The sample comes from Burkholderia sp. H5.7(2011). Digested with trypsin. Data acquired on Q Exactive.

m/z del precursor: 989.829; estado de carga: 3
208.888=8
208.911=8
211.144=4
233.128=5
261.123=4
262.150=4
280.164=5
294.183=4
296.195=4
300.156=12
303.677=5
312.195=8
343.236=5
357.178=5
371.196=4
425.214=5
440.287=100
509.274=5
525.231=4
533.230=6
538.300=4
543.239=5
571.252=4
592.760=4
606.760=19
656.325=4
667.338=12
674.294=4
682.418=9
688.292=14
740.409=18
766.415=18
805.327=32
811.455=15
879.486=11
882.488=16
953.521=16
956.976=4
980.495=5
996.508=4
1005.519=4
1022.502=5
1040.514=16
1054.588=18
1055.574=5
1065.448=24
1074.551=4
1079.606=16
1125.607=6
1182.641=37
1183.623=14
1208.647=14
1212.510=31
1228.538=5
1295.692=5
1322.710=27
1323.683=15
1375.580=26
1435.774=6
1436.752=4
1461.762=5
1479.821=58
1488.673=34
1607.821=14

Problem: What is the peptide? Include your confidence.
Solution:
- GAHGFGYDPYFYLPSLGATAAELEPPVK, 0.99

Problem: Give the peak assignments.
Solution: internal LP = 211.144, internal PY-CO = 233.128, internal PY = 261.123, internal PPV = 294.183, y3+ = 343.236, y4+ = 440.287, b10++ = 533.230, b11++ = 606.760, y6+ = 682.418, b12++ = 688.292, y15++ = 740.409, b8+ = 805.327, y7+ = 811.455, y8+ = 882.488, y9+ = 953.521, y10+ = 1054.588, b10+ = 1065.448, y11+ = 1125.607, y12+ = 1182.641, b11+ = 1212.510, b12+ = 1375.580, y15+ = 1479.821, b13+ = 1488.673
Probably co-isolated: ADIAGDINESLIVELYSR (2+), giving y2+ = 262.150, b3+ = 300.156, b4+ = 371.196, y3+ = 425.214, y4+ = 538.300, b6+ = 543.239, b7+ = 656.325, y6+ = 766.415